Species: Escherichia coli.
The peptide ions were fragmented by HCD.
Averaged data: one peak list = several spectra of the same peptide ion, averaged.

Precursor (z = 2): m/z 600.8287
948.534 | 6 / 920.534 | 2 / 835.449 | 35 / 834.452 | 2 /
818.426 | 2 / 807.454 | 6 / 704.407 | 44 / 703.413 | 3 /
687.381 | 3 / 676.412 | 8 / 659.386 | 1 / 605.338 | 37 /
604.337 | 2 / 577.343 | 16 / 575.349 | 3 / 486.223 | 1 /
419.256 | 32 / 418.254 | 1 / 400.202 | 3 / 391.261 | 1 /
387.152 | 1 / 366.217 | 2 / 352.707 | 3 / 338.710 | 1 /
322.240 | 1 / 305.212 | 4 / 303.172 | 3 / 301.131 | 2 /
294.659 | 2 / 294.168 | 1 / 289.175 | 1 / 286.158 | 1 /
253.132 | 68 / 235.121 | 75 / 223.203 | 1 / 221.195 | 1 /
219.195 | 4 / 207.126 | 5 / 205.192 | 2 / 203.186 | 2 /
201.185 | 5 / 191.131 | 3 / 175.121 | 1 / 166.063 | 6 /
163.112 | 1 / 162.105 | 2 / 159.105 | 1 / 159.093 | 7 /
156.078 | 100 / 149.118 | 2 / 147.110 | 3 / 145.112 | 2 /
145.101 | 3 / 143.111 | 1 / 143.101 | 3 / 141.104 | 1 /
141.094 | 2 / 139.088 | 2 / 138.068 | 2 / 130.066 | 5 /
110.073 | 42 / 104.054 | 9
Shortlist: {"[iTRAQ8plex]-NWVMIPH": "99%"}
PTMs: an iTRAQ 8-plex tag on the N-terminus | Elemental formula: C49[13C]7H85N14[15N]O12S | Monoisotopic mass: 1199.6428 Da | Matched intensity: 85% | Backbone bonds with an ion: 6 of 6
Annotation: 104.054 imm(M); 110.073 imm(H); 138.068 y1-H2O; 156.078 y1; 159.093 imm(W); 235.121 y2-H2O; 253.132 y2; 286.158 int. WV; 305.212 cleaved tag; 366.217 y3; 391.261 a1; 419.256 b1; 577.343 a2; 605.338 b2; 676.412 a3; 687.381 b3-NH3; 704.407 b3; 807.454 a4; 818.426 b4-NH3; 835.449 b4; 920.534 a5; 948.534 b5